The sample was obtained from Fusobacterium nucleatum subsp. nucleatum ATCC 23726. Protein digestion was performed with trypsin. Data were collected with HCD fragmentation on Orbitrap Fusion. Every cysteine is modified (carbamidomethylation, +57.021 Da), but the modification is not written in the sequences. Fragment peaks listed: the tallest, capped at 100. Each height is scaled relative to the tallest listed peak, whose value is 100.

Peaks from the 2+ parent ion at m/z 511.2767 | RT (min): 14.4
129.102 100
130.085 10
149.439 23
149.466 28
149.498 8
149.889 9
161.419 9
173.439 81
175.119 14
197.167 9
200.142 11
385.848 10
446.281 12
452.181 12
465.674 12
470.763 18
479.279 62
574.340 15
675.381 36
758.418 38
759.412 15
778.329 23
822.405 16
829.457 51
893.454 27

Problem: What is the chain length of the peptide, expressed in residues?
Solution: It has 9 residues.

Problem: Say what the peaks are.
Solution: 175.119 is y1 | 574.340 is y5 | 675.381 is y6 | 822.405 is y7 | 893.454 is y8 | 200.142 is b2 | 758.418 is y7-CH4SO | 829.457 is y8-CH4SO | 479.279 is prec-CH4SO²⁺

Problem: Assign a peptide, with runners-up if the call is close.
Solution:
1. KAM(+15.99)TQAISR, probability 99%